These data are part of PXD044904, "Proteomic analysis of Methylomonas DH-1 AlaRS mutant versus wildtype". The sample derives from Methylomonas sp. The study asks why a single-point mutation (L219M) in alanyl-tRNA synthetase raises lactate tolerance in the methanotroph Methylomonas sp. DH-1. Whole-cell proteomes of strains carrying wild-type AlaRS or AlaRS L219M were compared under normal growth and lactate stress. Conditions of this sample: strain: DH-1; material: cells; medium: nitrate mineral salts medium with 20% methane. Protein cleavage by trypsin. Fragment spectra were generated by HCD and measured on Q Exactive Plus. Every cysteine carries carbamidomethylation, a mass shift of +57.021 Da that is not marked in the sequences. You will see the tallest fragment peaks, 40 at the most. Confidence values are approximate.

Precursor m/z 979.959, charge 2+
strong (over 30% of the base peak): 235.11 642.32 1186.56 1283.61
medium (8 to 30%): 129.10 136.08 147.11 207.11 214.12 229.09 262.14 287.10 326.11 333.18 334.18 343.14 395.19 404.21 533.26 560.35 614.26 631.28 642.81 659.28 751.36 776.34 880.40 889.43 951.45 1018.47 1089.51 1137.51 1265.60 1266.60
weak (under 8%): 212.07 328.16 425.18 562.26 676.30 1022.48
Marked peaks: 147.11: y(1)+ +K | 262.14: y(2)+ +D | 333.18: y(3)+ +A | 404.21: y(4)+ +A | 533.26: y(5)+ +E | 776.34: y(7)+ +NE | 889.43: y(8)+ +L | 1018.47: y(9)+ +E | 1089.51: y(10)+ +A | 1186.56: y(11)+ +P | 1283.61: y(12)+ +P | 235.11: b(2)+ +AY | 334.18: b(3)+ +V | 562.26: b(5)+ +NN | 676.30: b(6)+ +N | 129.10: y(1)-H2O+ | 1265.60: y(12)-H2O+ | 1266.60: y(12)-NH3+ | 659.28: b(6)-NH3+ | 207.11: a(2)+ | 214.12: int(VN) | 229.09: int(NN) | 328.16: int(VNN) | 343.14: int(NNN) | 395.19: int(PPAE) | 136.08: imm(Y)
Interpretation: AYVNNNPPAELNEEAADK (secure)
Elemental formula: C83H127N23O32 | Monoisotopic mass: 1957.9017 Da | Bonds covered: 14 of 17 | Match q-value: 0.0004 | Measured neutral mass: 1957.903 Da